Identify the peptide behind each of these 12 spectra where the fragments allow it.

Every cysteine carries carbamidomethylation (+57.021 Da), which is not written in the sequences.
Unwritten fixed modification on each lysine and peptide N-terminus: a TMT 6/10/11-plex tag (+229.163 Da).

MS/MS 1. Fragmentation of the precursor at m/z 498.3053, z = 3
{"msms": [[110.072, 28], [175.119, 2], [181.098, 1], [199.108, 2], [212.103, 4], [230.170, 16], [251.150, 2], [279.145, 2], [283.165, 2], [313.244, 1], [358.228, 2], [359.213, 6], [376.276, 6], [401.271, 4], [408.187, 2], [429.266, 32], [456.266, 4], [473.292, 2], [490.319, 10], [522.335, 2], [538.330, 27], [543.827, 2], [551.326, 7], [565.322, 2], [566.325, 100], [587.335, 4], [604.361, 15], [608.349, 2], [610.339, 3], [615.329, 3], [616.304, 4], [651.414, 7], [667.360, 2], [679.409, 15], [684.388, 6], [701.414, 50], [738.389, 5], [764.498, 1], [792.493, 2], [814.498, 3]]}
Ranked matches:
1) AGAHIIPNNK (near certain)
Modifications: only the fixed ones
Explained intensity: 86%
Species: Staphylococcus aureus
Peak labels: 376.276 -> y1, 490.319 -> y2, 604.361 -> y3, 701.414 -> y4, 814.498 -> y5, 358.228 -> b2, 429.266 -> b3, 566.325 -> b4, 679.409 -> b5, 792.493 -> b6, 473.292 -> y2-NH3, 587.335 -> y3-NH3, 684.388 -> y4-NH3, 401.271 -> a3, 538.330 -> a4, 651.414 -> a5, 764.498 -> a6, 212.103 -> internal PN, 251.150 -> internal HI, 110.072 -> Imm-H, 230.170 -> cleaved tag

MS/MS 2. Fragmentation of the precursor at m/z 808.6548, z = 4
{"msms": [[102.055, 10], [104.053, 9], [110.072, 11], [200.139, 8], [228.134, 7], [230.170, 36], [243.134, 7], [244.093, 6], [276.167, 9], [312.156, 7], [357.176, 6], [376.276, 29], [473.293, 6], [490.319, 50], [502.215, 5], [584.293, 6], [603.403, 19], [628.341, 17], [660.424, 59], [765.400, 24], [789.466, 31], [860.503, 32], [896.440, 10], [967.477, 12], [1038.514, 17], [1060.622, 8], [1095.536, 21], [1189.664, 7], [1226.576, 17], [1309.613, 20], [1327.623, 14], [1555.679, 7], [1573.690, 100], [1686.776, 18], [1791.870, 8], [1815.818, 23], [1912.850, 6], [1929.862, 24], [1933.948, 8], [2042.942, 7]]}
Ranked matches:
1) FGGHHMAAGMTMDIENIESLAEGLNK (near certain)
Modifications: only the fixed ones
Explained intensity: 94%
Peak labels: 376.276 -> y1, 490.319 -> y2, 603.403 -> y3, 660.424 -> y4, 789.466 -> y5, 860.503 -> y6, 1060.622 -> y8, 1189.664 -> y9, 628.341 -> b4, 765.400 -> b5, 896.440 -> b6, 967.477 -> b7, 1038.514 -> b8, 1095.536 -> b9, 1226.576 -> b10, 1327.623 -> b11, 1573.690 -> b13, 1686.776 -> b14, 1815.818 -> b15, 1929.862 -> b16, 2042.942 -> b17, 473.293 -> y2-NH3, 1309.613 -> b11-H2O, 1555.679 -> b13-H2O, 1912.850 -> b16-NH3, 200.139 -> internal NI-CO, 228.134 -> internal NI, 243.134 -> internal IE, 244.093 -> internal EN, 357.176 -> internal IEN, 102.055 -> Imm-E, 104.053 -> Imm-M, 110.072 -> Imm-H, 230.170 -> cleaved tag

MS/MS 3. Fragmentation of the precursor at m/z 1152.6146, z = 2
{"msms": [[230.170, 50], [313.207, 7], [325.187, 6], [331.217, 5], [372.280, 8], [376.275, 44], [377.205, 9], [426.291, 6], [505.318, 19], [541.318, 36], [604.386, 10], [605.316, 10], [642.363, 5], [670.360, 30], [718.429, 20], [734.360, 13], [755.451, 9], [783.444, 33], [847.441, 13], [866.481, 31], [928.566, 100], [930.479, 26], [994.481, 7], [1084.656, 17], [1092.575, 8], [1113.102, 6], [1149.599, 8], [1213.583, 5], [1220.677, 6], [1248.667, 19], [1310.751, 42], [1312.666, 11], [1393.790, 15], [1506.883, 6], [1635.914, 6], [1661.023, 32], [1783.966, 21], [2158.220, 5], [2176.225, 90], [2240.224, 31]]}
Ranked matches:
1) M(+15.99)IDELM(+15.99)PEGVPINVEK (near certain)
Modifications: oxidation on M1 and oxidation on M6
Explained intensity: 63%
Species: Staphylococcus aureus
Peak labels: 376.275 -> y1, 505.318 -> y2, 604.386 -> y3, 718.429 -> y4, 928.566 -> y6, 1084.656 -> y8, 1310.751 -> y10, 377.205 -> b1, 605.316 -> b3, 734.360 -> b4, 847.441 -> b5, 994.481 -> b6, 1393.790 -> y11-CH4SO, 1635.914 -> y13-CH4SO, 426.291 -> b2-CH4SO, 541.318 -> b3-CH4SO, 670.360 -> b4-CH4SO, 783.444 -> b5-CH4SO, 930.479 -> b6-CH4SO, 1312.666 -> b10-CH4SO, 325.187 -> internal PIN, 230.170 -> cleaved tag

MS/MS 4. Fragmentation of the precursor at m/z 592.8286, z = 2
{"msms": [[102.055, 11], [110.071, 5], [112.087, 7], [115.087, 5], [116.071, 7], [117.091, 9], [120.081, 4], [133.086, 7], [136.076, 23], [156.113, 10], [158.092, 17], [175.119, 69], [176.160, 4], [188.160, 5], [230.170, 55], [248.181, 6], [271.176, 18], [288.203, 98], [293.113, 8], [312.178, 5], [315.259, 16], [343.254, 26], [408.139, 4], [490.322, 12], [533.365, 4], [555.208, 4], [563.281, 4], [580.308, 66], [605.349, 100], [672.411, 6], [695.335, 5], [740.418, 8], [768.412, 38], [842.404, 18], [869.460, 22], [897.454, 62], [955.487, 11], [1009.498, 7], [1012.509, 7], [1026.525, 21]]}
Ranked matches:
1) LFDYEIR (near certain)
Modifications: only the fixed ones
Explained intensity: 86%
Peak labels: 175.119 -> y1, 288.203 -> y2, 580.308 -> y4, 695.335 -> y5, 842.404 -> y6, 343.254 -> b1, 490.322 -> b2, 605.349 -> b3, 768.412 -> b4, 897.454 -> b5, 158.092 -> y1-NH3, 271.176 -> y2-NH3, 563.281 -> y4-NH3, 315.259 -> a1, 740.418 -> a4, 869.460 -> a5, 293.113 -> internal YE, 408.139 -> internal DYE, 555.208 -> internal FDYE, 102.055 -> Imm-E, 112.087 -> Imm-R-NH3, 120.081 -> Imm-F, 136.076 -> Imm-Y, 230.170 -> cleaved tag

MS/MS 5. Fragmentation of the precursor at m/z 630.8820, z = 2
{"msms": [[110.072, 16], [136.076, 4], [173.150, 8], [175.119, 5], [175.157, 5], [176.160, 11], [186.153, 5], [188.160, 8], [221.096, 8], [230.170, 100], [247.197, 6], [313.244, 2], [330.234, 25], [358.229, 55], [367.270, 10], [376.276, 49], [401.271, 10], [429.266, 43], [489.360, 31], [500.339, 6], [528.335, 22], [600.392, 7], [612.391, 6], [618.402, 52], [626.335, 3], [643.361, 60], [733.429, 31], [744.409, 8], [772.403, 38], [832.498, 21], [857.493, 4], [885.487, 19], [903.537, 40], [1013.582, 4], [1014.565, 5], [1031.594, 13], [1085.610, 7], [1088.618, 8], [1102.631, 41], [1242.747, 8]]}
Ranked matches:
1) QAVDELK (likely)
2) QAVDEIK (long shot)
Leucine and isoleucine cannot be told apart here.
Peak labels for the first candidate: 376.276 -> y1, 489.360 -> y2, 618.402 -> y3, 733.429 -> y4, 832.498 -> y5, 903.537 -> y6, 358.229 -> b1, 429.266 -> b2, 528.335 -> b3, 643.361 -> b4, 772.403 -> b5, 885.487 -> b6, 600.392 -> y3-H2O, 626.335 -> b4-NH3, 330.234 -> a1, 401.271 -> a2, 500.339 -> a3, 744.409 -> a5, 857.493 -> a6, 230.170 -> cleaved tag

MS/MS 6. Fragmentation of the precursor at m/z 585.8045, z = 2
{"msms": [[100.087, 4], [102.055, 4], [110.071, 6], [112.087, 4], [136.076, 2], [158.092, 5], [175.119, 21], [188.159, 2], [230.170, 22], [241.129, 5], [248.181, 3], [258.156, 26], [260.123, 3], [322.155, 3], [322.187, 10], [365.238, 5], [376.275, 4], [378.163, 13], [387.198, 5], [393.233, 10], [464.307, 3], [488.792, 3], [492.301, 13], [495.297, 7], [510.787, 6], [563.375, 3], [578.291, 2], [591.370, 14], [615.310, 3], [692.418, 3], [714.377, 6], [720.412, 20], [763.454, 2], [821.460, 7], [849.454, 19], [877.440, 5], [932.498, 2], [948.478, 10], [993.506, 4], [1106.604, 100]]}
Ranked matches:
1) YVVEEM(+15.99)R (near certain)
Modifications: oxidation on M6
Explained intensity: 51%
Species: Staphylococcus aureus
Peak labels: 175.119 -> y1, 322.155 -> y2, 393.233 -> b1, 492.301 -> b2, 591.370 -> b3, 720.412 -> b4, 849.454 -> b5, 158.092 -> y1-NH3, 258.156 -> y2-CH4SO, 387.198 -> y3-CH4SO, 615.310 -> y5-CH4SO, 714.377 -> y6-CH4SO, 932.498 -> b6-CH4SO, 365.238 -> a1, 464.307 -> a2, 563.375 -> a3, 692.418 -> a4, 821.460 -> a5, 102.055 -> Imm-E, 112.087 -> Imm-R-NH3, 136.076 -> Imm-Y, 230.170 -> cleaved tag

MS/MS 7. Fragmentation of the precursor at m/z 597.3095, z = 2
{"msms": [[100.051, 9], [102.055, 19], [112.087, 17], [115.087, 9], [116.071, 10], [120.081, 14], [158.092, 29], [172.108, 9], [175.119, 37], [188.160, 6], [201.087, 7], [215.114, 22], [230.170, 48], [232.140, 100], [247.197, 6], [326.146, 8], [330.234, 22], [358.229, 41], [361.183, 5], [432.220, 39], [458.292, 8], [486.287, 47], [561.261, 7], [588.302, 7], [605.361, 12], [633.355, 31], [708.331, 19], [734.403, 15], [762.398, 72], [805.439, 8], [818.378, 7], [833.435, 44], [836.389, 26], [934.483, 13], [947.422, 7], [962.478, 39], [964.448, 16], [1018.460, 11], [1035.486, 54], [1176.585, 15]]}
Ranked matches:
1) QQFEAEGR (near certain)
Modifications: only the fixed ones
Explained intensity: 83%
Species: Staphylococcus aureus
Peak labels: 175.119 -> y1, 232.140 -> y2, 361.183 -> y3, 432.220 -> y4, 561.261 -> y5, 708.331 -> y6, 836.389 -> y7, 358.229 -> b1, 486.287 -> b2, 633.355 -> b3, 762.398 -> b4, 833.435 -> b5, 962.478 -> b6, 158.092 -> y1-NH3, 215.114 -> y2-NH3, 818.378 -> y7-H2O, 330.234 -> a1, 458.292 -> a2, 605.361 -> a3, 734.403 -> a4, 805.439 -> a5, 934.483 -> a6, 588.302 -> precursor-H2O²⁺, 201.087 -> internal EA, 102.055 -> Imm-E, 112.087 -> Imm-R-NH3, 120.081 -> Imm-F, 230.170 -> cleaved tag

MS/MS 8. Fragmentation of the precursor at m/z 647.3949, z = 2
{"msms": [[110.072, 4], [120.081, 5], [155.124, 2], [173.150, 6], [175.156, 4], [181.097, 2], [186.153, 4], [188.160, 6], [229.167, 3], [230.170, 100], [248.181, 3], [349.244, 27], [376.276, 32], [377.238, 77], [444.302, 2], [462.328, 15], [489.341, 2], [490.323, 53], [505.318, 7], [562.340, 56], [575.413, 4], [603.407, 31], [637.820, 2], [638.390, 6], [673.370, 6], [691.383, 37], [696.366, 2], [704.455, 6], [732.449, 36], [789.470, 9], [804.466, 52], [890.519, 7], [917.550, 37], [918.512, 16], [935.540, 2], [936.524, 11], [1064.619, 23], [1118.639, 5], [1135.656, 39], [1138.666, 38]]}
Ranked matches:
1) FILEGEK (near certain)
Modifications: only the fixed ones
Explained intensity: 80%
Species: Staphylococcus aureus
Peak labels: 376.276 -> y1, 505.318 -> y2, 562.340 -> y3, 691.383 -> y4, 804.466 -> y5, 917.550 -> y6, 377.238 -> b1, 490.323 -> b2, 603.407 -> b3, 732.449 -> b4, 789.470 -> b5, 918.512 -> b6, 673.370 -> y4-H2O, 349.244 -> a1, 462.328 -> a2, 575.413 -> a3, 704.455 -> a4, 890.519 -> a6, 638.390 -> precursor-H2O²⁺, 120.081 -> Imm-F, 230.170 -> cleaved tag

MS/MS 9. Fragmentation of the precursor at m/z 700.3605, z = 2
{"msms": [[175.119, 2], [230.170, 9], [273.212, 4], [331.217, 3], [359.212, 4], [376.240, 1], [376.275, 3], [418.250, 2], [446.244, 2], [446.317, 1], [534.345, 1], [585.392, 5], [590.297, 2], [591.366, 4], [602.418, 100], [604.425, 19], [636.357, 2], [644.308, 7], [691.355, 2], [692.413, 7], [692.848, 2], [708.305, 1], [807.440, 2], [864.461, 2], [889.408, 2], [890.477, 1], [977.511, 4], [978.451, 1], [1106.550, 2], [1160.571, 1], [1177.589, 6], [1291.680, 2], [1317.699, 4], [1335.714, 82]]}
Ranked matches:
1) ESM(+15.99)DTGSAK (very likely)
Modifications: oxidation on M3
Explained intensity: 18%
Species: Staphylococcus aureus
Peak labels: 376.275 -> y1, 534.345 -> y3, 591.366 -> y4, 692.413 -> y5, 807.440 -> y6, 359.212 -> b1, 446.244 -> b2, 708.305 -> b4, 890.477 -> y7-CH4SO, 977.511 -> y8-CH4SO, 644.308 -> b4-CH4SO, 889.408 -> b7-CH4SO, 331.217 -> a1, 418.250 -> a2, 691.355 -> precursor-H2O²⁺, 230.170 -> cleaved tag

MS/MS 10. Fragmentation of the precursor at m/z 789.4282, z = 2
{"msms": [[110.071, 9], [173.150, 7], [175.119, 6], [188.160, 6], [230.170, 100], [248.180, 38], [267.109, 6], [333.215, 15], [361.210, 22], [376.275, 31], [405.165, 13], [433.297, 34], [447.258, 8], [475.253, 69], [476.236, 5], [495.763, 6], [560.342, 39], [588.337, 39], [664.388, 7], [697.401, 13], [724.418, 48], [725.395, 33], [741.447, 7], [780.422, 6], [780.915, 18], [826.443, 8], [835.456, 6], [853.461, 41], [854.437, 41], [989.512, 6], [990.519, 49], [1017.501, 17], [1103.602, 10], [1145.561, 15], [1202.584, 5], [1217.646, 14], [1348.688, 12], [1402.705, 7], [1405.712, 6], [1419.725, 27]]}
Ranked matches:
1) MNIHEYQGK (near certain)
Modifications: only the fixed ones
Explained intensity: 83%
Species: Staphylococcus aureus
Peak labels: 376.275 -> y1, 433.297 -> y2, 724.418 -> y4, 853.461 -> y5, 990.519 -> y6, 495.763 -> y6²⁺, 1103.602 -> y7, 1217.646 -> y8, 361.210 -> b1, 475.253 -> b2, 588.337 -> b3, 725.395 -> b4, 854.437 -> b5, 1017.501 -> b6, 1145.561 -> b7, 1202.584 -> b8, 835.456 -> y5-H2O, 333.215 -> a1, 447.258 -> a2, 560.342 -> a3, 697.401 -> a4, 826.443 -> a5, 989.512 -> a6, 780.422 -> precursor-H2O²⁺, 780.915 -> precursor-NH3²⁺, 267.109 -> internal HE, 110.071 -> Imm-H, 230.170 -> cleaved tag

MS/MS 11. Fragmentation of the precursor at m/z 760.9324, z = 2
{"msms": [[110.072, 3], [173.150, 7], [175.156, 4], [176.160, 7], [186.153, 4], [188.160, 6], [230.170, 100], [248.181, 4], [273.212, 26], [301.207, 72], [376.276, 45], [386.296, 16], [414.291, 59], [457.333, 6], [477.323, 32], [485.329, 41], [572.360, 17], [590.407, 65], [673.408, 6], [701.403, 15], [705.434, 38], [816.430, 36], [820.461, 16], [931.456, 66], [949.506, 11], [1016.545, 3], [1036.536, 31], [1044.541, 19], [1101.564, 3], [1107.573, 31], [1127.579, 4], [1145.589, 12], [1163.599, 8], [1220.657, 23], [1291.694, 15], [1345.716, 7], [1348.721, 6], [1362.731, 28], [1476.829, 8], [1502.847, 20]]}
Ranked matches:
1) ALASEDDLTK (near certain)
Modifications: only the fixed ones
Explained intensity: 86%
Species: Staphylococcus aureus
Peak labels: 376.276 -> y1, 477.323 -> y2, 590.407 -> y3, 705.434 -> y4, 820.461 -> y5, 949.506 -> y6, 1036.536 -> y7, 1107.573 -> y8, 1220.657 -> y9, 301.207 -> b1, 414.291 -> b2, 485.329 -> b3, 572.360 -> b4, 701.403 -> b5, 816.430 -> b6, 931.456 -> b7, 1044.541 -> b8, 1145.589 -> b9, 1127.579 -> b9-H2O, 273.212 -> a1, 386.296 -> a2, 457.333 -> a3, 673.408 -> a5, 1016.545 -> a8, 230.170 -> cleaved tag

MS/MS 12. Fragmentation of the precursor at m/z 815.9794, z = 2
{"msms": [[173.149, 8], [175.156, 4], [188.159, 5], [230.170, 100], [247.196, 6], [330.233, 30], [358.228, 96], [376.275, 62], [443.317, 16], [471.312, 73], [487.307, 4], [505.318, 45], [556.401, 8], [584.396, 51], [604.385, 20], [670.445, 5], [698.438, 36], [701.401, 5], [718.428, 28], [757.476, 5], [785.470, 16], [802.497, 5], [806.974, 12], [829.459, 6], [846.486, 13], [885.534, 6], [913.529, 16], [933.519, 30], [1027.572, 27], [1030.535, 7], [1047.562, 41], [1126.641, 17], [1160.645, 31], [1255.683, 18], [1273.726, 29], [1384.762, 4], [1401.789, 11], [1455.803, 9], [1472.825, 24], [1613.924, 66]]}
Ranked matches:
1) QLLNSQNVEK (near certain)
Modifications: only the fixed ones
Explained intensity: 86%
Peak labels: 376.275 -> y1, 505.318 -> y2, 604.385 -> y3, 718.428 -> y4, 846.486 -> y5, 933.519 -> y6, 1047.562 -> y7, 1160.645 -> y8, 1273.726 -> y9, 358.228 -> b1, 471.312 -> b2, 584.396 -> b3, 698.438 -> b4, 785.470 -> b5, 913.529 -> b6, 1027.572 -> b7, 1126.641 -> b8, 1255.683 -> b9, 487.307 -> y2-H2O, 701.401 -> y4-NH3, 829.459 -> y5-NH3, 1030.535 -> y7-NH3, 330.233 -> a1, 443.317 -> a2, 556.401 -> a3, 670.445 -> a4, 757.476 -> a5, 885.534 -> a6, 806.974 -> precursor-H2O²⁺, 230.170 -> cleaved tag

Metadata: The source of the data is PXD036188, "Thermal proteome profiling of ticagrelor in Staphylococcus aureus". Organism of origin: Staphylococcus aureus. Digestion enzyme: trypsin. Measured on Q Exactive.